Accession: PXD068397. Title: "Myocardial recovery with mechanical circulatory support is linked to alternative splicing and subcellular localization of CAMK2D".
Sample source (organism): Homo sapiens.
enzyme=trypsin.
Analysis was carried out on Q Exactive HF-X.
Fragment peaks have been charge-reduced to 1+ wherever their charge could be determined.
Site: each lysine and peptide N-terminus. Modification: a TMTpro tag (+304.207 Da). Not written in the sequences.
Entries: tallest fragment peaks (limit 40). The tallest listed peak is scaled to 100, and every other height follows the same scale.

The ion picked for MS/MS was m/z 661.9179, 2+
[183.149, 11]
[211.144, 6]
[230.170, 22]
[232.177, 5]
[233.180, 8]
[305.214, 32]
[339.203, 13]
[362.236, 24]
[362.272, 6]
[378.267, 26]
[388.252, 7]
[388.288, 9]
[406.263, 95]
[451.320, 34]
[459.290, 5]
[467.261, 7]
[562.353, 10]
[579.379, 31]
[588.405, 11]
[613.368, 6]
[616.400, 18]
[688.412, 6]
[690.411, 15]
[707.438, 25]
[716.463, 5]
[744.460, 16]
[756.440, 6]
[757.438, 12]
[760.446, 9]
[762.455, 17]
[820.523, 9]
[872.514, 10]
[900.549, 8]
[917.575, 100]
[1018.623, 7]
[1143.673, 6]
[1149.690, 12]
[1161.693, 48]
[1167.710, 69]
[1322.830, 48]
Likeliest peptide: TPLAGQK
Assignment confidence: 65%
Not ruled out: TLPAGQK, 5%
The peaks leave doubt about the order of one residue pair.
Neutral mass: 1321.821 Da
Identified fragments under the best match: 451.32 = y1 | 579.38 = y2 | 707.44 = y4 | 820.52 = y5 | 917.58 = y6 | 459.29 = y6(2+) | 406.26 = b1 | 616.40 = b3 | 744.46 = b5 | 872.51 = b6 | 562.35 = y2-17 | 690.41 = y4-17 | 900.55 = y6-17 | 378.27 = a1 | 588.41 = a3 | 716.46 = a5 | 1322.83 = precursor | 183.15 = internal-PL-28 | 211.14 = internal-PL | 339.20 = internal-PLAG | 467.26 = internal-PLAGQ | 305.21 = tag ion